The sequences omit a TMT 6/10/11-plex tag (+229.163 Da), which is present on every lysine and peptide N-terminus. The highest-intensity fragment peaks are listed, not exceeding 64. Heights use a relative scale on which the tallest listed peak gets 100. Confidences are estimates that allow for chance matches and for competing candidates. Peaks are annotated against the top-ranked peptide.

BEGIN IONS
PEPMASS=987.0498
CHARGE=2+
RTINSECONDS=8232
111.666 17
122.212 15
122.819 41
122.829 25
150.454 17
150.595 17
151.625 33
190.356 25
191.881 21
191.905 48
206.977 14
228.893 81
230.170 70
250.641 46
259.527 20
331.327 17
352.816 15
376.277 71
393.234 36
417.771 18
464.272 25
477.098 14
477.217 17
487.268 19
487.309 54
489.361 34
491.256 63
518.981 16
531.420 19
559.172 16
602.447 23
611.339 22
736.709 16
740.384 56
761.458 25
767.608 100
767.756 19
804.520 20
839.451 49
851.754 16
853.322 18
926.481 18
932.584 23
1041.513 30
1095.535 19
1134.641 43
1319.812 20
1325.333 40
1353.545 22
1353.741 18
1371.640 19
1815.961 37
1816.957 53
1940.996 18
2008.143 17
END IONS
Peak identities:
376.277,y1
489.361,y2
602.447,y3
804.520,y5
932.584,y6
1134.641,y8
393.234,b1
464.272,b2
611.339,b3
740.384,b4
839.451,b5
926.481,b6
1041.513,b7
1371.640,b10
230.170,intact tag
Leading candidate: YAFEVSDQAMLLK
Match confidence: 0.99
Alternative assignments: nothing close
Modifications: only the fixed ones; Mass error: +5.3 ppm; Bond coverage: 11 of 12; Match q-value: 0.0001; Protein match: Glycine--tRNA ligase alpha subunit (glyQ, A0AAP8LWS5); Protein's organism: Lacticaseibacillus rhamnosus; Observed mass: 1972.085 Da; Order not shown by the fragments: A9-M10

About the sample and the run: Sampled organism(s): Lacticaseibacillus rhamnosus. Sample conditions: strain: BS-Pro-8 (KCTC 15876BP); material: bacterial vesicles (extracellular vesicles and cell-derived vesicles, pooled); method: TMT 6-plex, nano-LC C18, Orbitrap Exploris 480; tmt channels: extracellular vesicles and cell-derived vesicles. The digesting enzyme was trypsin. MS2 fragmentation method: HCD.